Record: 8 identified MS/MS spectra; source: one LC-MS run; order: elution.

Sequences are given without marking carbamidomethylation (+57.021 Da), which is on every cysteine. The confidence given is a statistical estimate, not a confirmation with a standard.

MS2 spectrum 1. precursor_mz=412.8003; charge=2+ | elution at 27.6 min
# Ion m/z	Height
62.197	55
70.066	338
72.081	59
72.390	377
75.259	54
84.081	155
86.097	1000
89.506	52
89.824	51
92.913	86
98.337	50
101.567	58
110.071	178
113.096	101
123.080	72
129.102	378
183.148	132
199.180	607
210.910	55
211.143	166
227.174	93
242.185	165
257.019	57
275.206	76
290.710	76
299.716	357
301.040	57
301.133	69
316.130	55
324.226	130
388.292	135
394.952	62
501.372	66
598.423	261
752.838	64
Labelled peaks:
86.097 Imm-L/I
199.180 a2
129.102 y1-H2O
299.716 y5^2
70.066 Imm-P
598.423 y5
211.143 internal LP
242.185 internal LK
84.081 Imm-K-NH3
388.292 y3
183.148 internal LP-CO
324.226 b3
227.174 b2
275.206 y2
501.372 y4
Peptide: LLPILKK
P(correct): 0.95
Theoretical neutral mass: 823.5895 Da
Explained intensity: 71%
Taxon: Nitrospira moscoviensis

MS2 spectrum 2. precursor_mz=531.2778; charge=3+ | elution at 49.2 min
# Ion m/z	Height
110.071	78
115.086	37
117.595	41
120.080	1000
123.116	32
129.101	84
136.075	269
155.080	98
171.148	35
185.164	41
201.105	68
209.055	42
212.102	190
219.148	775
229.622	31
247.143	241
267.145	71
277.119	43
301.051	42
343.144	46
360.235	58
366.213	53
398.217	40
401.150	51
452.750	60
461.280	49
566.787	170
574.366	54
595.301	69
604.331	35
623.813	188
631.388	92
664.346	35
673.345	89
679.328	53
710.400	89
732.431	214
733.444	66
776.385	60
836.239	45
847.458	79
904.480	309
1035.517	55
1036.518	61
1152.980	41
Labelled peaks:
120.080 Imm-F
219.148 a2
904.480 y9
247.143 b2
732.431 y7
212.102 internal GGP
623.813 y13^2
566.787 y11^2
155.080 internal GP
631.388 y6
673.345 y14^2
129.101 y1-H2O
847.458 y8
595.301 y12^2
1036.518 y10 M+1
452.750 y9^2
360.235 y3
1035.517 y10
574.366 y5
401.150 internal PMGD
461.280 y4
343.144 internal GGPM
664.346 y14-H2O^2
Peptide: FVVGGPMGDTGLTGRK
P(correct): 0.99
Theoretical neutral mass: 1590.8188 Da
Explained intensity: 76%
Taxon: Nitrospira moscoviensis

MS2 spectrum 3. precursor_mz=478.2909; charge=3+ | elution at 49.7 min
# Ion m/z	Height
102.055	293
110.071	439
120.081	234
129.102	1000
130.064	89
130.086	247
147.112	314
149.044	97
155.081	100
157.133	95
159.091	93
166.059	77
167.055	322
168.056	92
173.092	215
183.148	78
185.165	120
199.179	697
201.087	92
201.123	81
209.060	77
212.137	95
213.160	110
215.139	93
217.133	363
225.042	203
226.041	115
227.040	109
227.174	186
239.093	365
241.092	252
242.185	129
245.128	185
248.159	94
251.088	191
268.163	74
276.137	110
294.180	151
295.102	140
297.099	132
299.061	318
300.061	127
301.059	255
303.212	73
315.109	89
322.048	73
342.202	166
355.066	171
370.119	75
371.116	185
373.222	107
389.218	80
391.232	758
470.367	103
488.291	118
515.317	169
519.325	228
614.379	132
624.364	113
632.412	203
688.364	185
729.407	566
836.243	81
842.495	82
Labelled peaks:
129.102 y1-H2O
391.232 y3
147.112 y1
102.055 Imm-E
130.086 y1-NH3
120.081 Imm-F
519.325 y4
632.412 y5
688.364 b6
342.202 internal LVE
294.180 y2
488.291 b4
276.137 b2
373.222 y3-H2O
212.137 b2-CH4SO
389.218 b3
Peptide: M(ox)KLVEAIIKPFK
P(correct): 0.99
Theoretical neutral mass: 1431.8523 Da
Explained intensity: 35%
Taxon: Nitrospira moscoviensis

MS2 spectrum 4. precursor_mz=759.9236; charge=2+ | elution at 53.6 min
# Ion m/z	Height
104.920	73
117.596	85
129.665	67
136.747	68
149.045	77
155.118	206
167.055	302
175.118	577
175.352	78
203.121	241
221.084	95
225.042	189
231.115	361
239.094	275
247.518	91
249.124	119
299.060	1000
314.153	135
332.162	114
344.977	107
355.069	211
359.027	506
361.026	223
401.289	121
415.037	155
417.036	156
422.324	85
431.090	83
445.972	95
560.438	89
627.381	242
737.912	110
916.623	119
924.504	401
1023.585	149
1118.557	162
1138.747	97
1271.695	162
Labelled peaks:
175.118 y1
231.115 b2
627.381 y5
203.121 a2
1118.557 b10
1271.695 y11-NH3
1023.585 y9-NH3
314.153 b3-H2O
401.289 y3
332.162 b3
Peptide: VMTFVGTRPEIIR
P(correct): 0.90
Theoretical neutral mass: 1517.8388 Da
Explained intensity: 30%
Taxon: Nitrospira moscoviensis

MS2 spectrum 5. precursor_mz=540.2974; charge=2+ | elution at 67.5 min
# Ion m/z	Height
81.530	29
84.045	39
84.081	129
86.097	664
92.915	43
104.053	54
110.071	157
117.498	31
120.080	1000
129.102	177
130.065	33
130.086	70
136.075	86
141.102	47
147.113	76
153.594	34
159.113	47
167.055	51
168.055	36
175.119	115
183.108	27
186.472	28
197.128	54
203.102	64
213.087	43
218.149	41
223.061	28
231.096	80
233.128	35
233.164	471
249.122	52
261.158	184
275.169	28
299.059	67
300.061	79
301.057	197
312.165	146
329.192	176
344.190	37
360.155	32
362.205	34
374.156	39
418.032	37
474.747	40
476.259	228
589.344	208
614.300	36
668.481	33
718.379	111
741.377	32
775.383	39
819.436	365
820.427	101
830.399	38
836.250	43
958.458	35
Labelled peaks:
120.080 Imm-F
86.097 Imm-L/I
233.164 a2
819.436 y7
476.259 y4
589.344 y5
261.158 b2
329.192 y3
312.165 y3-NH3
175.119 y1
718.379 y6
231.096 internal TE
203.102 internal TE-CO
249.122 internal FT
213.087 internal TE-H2O
474.747 y8-H2O^2
84.045 Imm-E-H2O
344.190 b3-H2O
362.205 b3
Peptide: LFTEIFPGR
P(correct): 0.99
Theoretical neutral mass: 1078.5811 Da
Explained intensity: 65%
Taxon: Nitrospira moscoviensis

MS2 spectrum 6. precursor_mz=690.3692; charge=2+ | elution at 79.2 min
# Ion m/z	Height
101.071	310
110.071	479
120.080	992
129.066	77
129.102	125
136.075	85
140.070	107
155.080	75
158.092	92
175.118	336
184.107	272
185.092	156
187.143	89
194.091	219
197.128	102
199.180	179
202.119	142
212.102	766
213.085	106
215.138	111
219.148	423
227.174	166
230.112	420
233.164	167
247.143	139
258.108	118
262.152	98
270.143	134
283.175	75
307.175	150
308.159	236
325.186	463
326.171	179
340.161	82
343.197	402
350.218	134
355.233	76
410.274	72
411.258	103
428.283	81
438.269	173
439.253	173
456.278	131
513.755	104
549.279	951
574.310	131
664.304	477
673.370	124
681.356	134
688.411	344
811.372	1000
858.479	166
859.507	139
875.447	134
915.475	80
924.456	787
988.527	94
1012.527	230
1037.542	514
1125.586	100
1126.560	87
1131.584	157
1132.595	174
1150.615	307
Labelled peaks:
811.372 y7
120.080 Imm-F
549.279 y5
924.456 y8
212.102 b2-H2O
1037.542 y9
664.304 y6
325.186 b3-H2O
230.112 b2
343.197 b3
175.118 y1
101.071 a1
1150.615 y10
199.180 internal IL-CO
326.171 b3-NH3
438.269 b4-H2O
439.253 b4-NH3
227.174 internal IL
202.119 a2
681.356 prec-H2O^2
456.278 b4
215.138 internal TI
213.085 b2-NH3
197.128 internal TI-H2O
262.152 y2
158.092 y1-NH3
187.143 internal TI-CO
428.283 a4
Peptide: QTILLFDGMVSR
P(correct): 0.99
Theoretical neutral mass: 1378.7279 Da
Explained intensity: 63%
Taxon: Nitrospira moscoviensis

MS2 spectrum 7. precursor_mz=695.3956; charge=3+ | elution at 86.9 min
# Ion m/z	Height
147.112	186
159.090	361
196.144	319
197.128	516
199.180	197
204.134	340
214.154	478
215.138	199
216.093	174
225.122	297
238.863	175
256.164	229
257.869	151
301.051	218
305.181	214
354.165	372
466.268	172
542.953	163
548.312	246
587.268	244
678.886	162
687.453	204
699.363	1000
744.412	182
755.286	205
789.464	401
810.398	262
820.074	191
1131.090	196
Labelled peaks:
699.363 y7
214.154 a2
354.165 b3-NH3
204.134 y2
225.122 b2-NH3
810.398 y8-NH3
305.181 y3
147.112 y1
744.412 y14^2
466.268 b4-H2O
Peptide: QIELIPSLLHLQPPEATGK
P(correct): 0.90
Theoretical neutral mass: 2083.1677 Da
Explained intensity: 44%
Taxon: Nitrospira moscoviensis

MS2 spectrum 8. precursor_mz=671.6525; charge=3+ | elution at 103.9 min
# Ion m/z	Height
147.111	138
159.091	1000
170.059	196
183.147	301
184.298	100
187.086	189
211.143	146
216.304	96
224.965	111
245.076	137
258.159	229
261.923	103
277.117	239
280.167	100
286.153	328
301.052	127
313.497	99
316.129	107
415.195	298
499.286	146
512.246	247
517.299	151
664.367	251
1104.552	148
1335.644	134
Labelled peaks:
159.091 Imm-W
286.153 b2
183.147 internal PL-CO
415.195 b3
664.367 y5
512.246 internal PLWD
277.117 internal FE
258.159 a2
517.299 y4
499.286 y4-H2O
211.143 internal PL
147.111 y1
245.076 internal DE
316.129 internal WE
Peptide: VWEMPLWDEYFEQLK
P(correct): 0.90
Theoretical neutral mass: 2011.9390 Da
Explained intensity: 73%
Taxon: Nitrospira moscoviensis

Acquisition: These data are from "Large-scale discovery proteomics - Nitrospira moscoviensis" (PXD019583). Organism: Nitrospira moscoviensis. Enzyme used for proteolysis: trypsin. Analysis was carried out on Q Exactive.